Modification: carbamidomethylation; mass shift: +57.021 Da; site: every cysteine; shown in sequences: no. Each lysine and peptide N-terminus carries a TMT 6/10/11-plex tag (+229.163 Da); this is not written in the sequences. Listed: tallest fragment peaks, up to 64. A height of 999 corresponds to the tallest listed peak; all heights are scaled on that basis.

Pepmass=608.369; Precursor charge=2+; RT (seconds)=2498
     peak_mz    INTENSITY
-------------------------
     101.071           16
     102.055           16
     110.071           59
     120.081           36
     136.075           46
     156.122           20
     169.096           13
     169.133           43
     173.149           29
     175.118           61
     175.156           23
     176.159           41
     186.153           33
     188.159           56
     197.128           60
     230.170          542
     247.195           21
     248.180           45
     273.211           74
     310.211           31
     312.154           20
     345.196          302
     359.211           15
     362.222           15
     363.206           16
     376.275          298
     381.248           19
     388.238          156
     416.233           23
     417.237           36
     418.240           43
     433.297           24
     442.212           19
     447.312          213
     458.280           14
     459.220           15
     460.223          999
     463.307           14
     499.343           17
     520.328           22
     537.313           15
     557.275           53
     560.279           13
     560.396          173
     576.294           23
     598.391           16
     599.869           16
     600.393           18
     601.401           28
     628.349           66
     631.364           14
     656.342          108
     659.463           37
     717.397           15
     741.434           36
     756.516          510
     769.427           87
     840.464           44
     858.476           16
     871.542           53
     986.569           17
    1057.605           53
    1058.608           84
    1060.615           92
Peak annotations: 376.28: y1 +K; 447.31: y2 +A; 560.40: y3 +L; 659.46: y4 +V; 756.52: y5 +P; 871.54: y6 +D; 345.20: b1 +D; 460.22: b2 +D; 557.28: b3 +P; 656.34: b4 +V; 769.43: b5 +L; 840.46: b6 +A; 442.21: b2-H2O; 628.35: a4; 741.43: a5; 169.13: int. PV-CO; 197.13: int. PV; 310.21: int. PVL; 312.15: int. DPV; 381.25: int. PVLA; 230.17: intact tag
Leading candidate: DDPVLAK, 99%
Molecular formula: C49[13C]8H96N10[15N]2O16 | Calculated mass: 1214.7276 Da | Matched intensity: 72% | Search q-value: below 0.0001 | Protein: Ribosomal oxygenase 2 (Riox2, Q8CD15) | Organism: Mus musculus | Observed mass: 1214.723 Da | Order taken from the database: none

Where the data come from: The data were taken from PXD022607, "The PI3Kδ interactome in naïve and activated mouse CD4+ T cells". This sample is of Mus musculus origin. Recorded for this sample: material: CD4+ T cell blasts; extract: streptavidin affinity purification; mixed: p110δ-AviTag vs control pull-down, unstimulated vs TCR-stimulated. Digestion was done with trypsin. Instrument and fragmentation method: Q Exactive Plus, HCD.